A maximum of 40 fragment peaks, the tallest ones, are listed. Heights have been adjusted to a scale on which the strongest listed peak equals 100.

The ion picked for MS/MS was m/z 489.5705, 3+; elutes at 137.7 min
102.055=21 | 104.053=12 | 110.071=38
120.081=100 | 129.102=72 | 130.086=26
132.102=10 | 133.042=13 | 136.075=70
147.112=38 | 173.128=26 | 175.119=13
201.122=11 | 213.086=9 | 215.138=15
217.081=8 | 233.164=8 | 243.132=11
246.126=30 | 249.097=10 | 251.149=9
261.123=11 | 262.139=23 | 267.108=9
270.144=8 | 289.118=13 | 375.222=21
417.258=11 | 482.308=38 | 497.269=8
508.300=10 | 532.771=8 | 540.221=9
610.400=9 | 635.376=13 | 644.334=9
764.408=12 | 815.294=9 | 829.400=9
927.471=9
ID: C(cam)LEHYEFLLDK
Conf.: firm
Molecular formula: C67H99N15O20S | Bond coverage: 7 of 10 | Source protein: Cell division cycle 5-like protein (CDC5L, Q99459) | Position in protein: 96-106 | Species: Homo sapiens
Interpreted peaks: 102.055 (imm(E)); 110.071 (imm(H)); 120.081 (imm(F)); 129.102 (y1-H2O); 130.086 (y1-NH3); 133.042 (a1); 136.075 (imm(Y)); 147.112 (y1); 215.138 (int LE-CO); 243.132 (int LE); 246.126 (a2); 249.097 (int EH-H2O); 262.139 (y2); 267.108 (int EH); 375.222 (y3); 532.771 (y8++); 540.221 (b4); 635.376 (y5); 764.408 (y6); 927.471 (y7)

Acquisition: The sample derives from Homo sapiens. Sample details: strain: K562; treatment: none (nuclear proteome); extract: nuclear extract, FASP digest; method: label-free, UPS2 spike-in. For these spectra the fragmentation method was HCD.